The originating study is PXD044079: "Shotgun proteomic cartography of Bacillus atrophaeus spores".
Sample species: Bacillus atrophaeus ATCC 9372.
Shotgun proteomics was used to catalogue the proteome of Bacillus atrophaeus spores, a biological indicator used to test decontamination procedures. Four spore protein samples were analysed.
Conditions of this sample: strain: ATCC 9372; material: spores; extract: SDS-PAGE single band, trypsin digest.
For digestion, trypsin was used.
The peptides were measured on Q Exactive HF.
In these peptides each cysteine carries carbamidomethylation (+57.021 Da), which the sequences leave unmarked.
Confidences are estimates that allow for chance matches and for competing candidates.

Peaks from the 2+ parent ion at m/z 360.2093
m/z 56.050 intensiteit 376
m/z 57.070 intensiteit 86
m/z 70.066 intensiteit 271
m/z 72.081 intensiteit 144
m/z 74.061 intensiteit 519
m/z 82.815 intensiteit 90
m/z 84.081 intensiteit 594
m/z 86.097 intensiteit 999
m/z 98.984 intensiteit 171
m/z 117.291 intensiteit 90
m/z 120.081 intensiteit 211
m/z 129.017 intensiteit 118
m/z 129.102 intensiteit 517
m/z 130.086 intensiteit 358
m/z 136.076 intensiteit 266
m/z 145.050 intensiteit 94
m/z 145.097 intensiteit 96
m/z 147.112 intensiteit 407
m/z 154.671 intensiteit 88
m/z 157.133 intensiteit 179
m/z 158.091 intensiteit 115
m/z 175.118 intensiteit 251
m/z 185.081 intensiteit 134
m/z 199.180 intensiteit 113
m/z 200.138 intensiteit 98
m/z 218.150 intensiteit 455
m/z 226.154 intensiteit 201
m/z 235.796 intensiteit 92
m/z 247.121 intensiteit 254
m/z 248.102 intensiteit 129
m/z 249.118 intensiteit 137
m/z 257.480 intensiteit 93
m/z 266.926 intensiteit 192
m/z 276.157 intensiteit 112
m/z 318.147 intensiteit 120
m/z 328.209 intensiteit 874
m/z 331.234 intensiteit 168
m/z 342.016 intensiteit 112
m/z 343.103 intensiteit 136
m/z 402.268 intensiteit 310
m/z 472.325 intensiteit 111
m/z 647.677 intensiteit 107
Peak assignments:
ion	m/z
immonium L/I	86.097
precursor-CH4SO++	328.209
immonium K-NH3	84.081
y1-H2O+	129.102
y2+	218.150
y1+	147.112
y1-NH3+	130.086
y4+	402.268
y3+	331.234
b3+	318.147
y2-H2O+	200.138
Interpretation: M[+15.9949]GIALAK (99%)
Precursor mass error: -1.0 ppm
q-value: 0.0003
Species: Bacillus atrophaeus
Measured neutral mass: 718.404 Da
Stretches of unproven order: M1-I3